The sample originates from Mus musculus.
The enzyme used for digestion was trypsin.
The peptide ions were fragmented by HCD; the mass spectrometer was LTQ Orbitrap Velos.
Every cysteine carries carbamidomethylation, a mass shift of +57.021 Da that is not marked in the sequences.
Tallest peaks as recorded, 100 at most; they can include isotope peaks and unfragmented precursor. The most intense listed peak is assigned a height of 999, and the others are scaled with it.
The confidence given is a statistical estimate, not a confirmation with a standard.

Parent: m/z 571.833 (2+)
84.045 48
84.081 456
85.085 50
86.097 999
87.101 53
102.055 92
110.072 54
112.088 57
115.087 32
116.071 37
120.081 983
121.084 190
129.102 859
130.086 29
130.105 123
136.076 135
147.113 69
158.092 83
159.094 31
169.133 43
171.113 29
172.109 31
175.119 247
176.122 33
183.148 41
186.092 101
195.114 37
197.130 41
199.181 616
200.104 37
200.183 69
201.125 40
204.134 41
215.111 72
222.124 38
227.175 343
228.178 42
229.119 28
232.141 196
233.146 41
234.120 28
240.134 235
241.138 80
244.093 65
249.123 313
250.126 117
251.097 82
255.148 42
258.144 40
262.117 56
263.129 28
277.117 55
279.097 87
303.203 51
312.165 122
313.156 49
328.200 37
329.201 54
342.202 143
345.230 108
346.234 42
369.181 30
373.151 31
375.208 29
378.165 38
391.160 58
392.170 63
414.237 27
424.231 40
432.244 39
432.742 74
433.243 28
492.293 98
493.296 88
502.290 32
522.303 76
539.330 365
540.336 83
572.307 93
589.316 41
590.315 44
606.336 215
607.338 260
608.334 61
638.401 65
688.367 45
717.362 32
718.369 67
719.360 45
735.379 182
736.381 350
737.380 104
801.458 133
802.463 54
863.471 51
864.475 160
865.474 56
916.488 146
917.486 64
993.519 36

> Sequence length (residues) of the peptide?
It has 10 residues.

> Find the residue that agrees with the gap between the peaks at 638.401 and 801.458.
Here the gap is 163.057, a match for tyrosine (Y) with its residue mass of 163.063.

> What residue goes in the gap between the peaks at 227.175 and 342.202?
For a gap of 115.027, the match is aspartate (D), with residue mass 115.027.

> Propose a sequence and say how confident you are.
1. LLDYVPIGPR 0.99

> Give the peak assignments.
imm(L/I)	86.097
imm(L/I) M+1	87.101
imm(R-NH3)	112.088
imm(Y)	136.076
y1-NH3+	158.092
y1+	175.119
y1+ M+1	176.122
a2+	199.181
a2+ M+1	200.183
b2+	227.175
b2+ M+1	228.178
y2-NH3+	255.148
y3-NH3+	312.165
b3+	342.202
internal DYV	378.165
y5-NH3+	522.303
y5+	539.330
y5+ M+1	540.336
y6+	638.401
y7+	801.458
y7+ M+1	802.463
y8+	916.488
y8+ M+1	917.486

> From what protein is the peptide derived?
Vesicle-fusing ATPase (Nsf, P46460), residues 608 to 617.

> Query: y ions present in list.
y1, y5, y6, y7 and y8.

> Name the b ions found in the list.
b2 and b3.

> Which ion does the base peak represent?
At m/z 86.097 the ion is imm(L/I), which denotes the immonium ion of leucine or isoleucine.